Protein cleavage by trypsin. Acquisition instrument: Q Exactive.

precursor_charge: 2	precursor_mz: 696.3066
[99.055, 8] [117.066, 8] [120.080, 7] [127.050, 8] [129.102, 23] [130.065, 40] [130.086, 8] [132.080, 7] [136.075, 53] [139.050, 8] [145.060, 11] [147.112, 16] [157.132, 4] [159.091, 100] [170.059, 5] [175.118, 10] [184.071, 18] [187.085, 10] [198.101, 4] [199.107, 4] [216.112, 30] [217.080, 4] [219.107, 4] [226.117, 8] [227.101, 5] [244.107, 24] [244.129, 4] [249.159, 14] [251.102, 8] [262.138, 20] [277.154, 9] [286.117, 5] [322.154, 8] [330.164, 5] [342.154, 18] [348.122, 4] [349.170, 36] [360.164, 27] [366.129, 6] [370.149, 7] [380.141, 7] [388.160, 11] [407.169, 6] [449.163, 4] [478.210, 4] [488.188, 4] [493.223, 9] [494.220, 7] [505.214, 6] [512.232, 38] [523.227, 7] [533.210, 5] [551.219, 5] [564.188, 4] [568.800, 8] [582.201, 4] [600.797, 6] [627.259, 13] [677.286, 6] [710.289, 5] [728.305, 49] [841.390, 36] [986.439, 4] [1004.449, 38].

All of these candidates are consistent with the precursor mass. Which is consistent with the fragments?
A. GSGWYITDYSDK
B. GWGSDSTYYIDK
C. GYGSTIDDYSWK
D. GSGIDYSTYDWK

Answer: A
Count the b and y ions that match: 11 for A, 5 for B, 2 for C and 2 for D.

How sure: confident
Marked peaks: {"a2": 117.07, "b2-18": 127.05, "y1-18": 129.10, "y1-17": 130.09, "imm Y": 136.08, "b2": 145.06, "y1": 147.11, "imm W": 159.09, "b3-18": 184.07, "int GW-28": 216.11, "int TD": 217.08, "int GW": 244.11, "y2-18": 244.13, "int YI-28": 249.16, "int YS": 251.10, "y2": 262.14, "int YI": 277.15, "int ITD": 330.16, "y3": 349.17, "a4": 360.16, "int DYS": 366.13, "b4-18": 370.15, "int TDY": 380.14, "b4": 388.16, "int GWY": 407.17, "int YITD": 493.22, "y4-18": 494.22, "y4": 512.23, "a5": 523.23, "b5-18": 533.21, "b5": 551.22, "y5": 627.26, "y6-18": 710.29, "y6": 728.31, "y7": 841.39, "y8-18": 986.44, "y8": 1004.45}